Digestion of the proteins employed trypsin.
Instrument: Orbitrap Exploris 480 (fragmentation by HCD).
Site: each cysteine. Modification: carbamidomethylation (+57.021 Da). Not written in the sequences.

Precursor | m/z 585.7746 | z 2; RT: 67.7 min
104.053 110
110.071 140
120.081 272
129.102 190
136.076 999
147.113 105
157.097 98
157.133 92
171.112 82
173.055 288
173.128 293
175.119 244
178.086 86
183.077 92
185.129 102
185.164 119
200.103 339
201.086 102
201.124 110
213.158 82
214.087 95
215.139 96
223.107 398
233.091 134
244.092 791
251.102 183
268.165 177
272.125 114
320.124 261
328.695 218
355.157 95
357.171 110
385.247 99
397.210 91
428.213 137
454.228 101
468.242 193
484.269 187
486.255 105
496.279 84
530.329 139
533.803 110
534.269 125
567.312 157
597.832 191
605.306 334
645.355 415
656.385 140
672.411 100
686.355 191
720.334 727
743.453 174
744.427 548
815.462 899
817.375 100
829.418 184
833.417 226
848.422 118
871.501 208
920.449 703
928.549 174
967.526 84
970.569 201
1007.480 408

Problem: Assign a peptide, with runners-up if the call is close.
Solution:
1. YSSIDAMVER (99%)

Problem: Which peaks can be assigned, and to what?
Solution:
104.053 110 Imm-M
110.071 140 ?
120.081 272 ?
129.102 190 ?
136.076 999 Imm-Y
147.113 105 ?
157.097 98 ?
157.133 92 ?
171.112 82 ?
173.055 288 ?
173.128 293 ?
175.119 244 y1
178.086 86 ?
183.077 92 ?
185.129 102 ?
185.164 119 ?
200.103 339 ?
201.086 102 ?
201.124 110 ?
213.158 82 ?
214.087 95 ?
215.139 96 ?
223.107 398 a2
233.091 134 b2-H2O
244.092 791 ?
251.102 183 b2
268.165 177 ?
272.125 114 ?
320.124 261 b3-H2O
328.695 218 ?
355.157 95 ?
357.171 110 ?
385.247 99 ?
397.210 91 ?
428.213 137 ?
454.228 101 ?
468.242 193 ?
484.269 187 ?
486.255 105 ?
496.279 84 ?
530.329 139 ?
533.803 110 ?
534.269 125 y4
567.312 157 ?
597.832 191 ?
605.306 334 y5
645.355 415 ?
656.385 140 ?
672.411 100 ?
686.355 191 ?
720.334 727 y6
743.453 174 ?
744.427 548 ?
815.462 899 ?
817.375 100 ?
829.418 184 ?
833.417 226 y7
848.422 118 ?
871.501 208 ?
920.449 703 y8
928.549 174 ?
967.526 84 ?
970.569 201 ?
1007.480 408 y9

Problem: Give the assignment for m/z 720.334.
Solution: The peak at m/z 720.334 belongs to y6, i.e. the last 6 residues (DAMVER), charge 1+.

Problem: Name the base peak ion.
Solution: m/z 136.076 is Imm-Y: the immonium ion of tyrosine.

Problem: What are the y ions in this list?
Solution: y1, y4, y5, y6, y7, y8 and y9.

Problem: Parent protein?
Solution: Transmembrane TIM family protein (pRL90272, Q1M8H0, Rhizobium johnstonii), residues 279 to 288 (not unique: other genes encoding it, 13).